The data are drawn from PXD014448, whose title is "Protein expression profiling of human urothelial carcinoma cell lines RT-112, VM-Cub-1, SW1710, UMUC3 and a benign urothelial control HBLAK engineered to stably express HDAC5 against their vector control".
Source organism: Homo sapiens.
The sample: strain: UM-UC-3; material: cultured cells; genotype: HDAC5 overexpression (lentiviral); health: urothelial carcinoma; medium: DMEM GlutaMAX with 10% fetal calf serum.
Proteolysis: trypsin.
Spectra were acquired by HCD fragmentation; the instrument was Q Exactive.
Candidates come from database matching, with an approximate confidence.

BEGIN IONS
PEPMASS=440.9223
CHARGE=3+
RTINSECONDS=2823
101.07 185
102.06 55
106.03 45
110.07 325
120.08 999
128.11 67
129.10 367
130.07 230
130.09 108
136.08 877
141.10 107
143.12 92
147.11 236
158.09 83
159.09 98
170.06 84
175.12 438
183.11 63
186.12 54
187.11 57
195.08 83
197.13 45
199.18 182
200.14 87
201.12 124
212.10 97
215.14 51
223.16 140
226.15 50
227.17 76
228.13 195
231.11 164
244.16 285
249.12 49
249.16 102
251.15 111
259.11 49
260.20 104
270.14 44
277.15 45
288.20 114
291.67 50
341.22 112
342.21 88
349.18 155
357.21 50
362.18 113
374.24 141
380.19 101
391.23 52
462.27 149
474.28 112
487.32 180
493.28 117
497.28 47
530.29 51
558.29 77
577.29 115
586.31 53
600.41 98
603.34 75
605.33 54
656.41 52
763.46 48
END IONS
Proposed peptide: [+57.0215]-KSDGIYIINLK
Match confidence: medium
Alternatives: K[+57.0215]SDGIYIINLK [very low]
Observed mass: 1319.745 Da
Assigned peaks for the first candidate: 129.10 -> y1-H2O, 130.09 -> y1-NH3, 136.08 -> immonium Y, 147.11 -> y1, 186.12 -> b1, 244.16 -> y4++, 260.20 -> y2, 341.22 -> internal IIN, 357.21 -> y3-NH3, 374.24 -> y3, 487.32 -> y4, 530.29 -> a5, 558.29 -> b5, 600.41 -> y5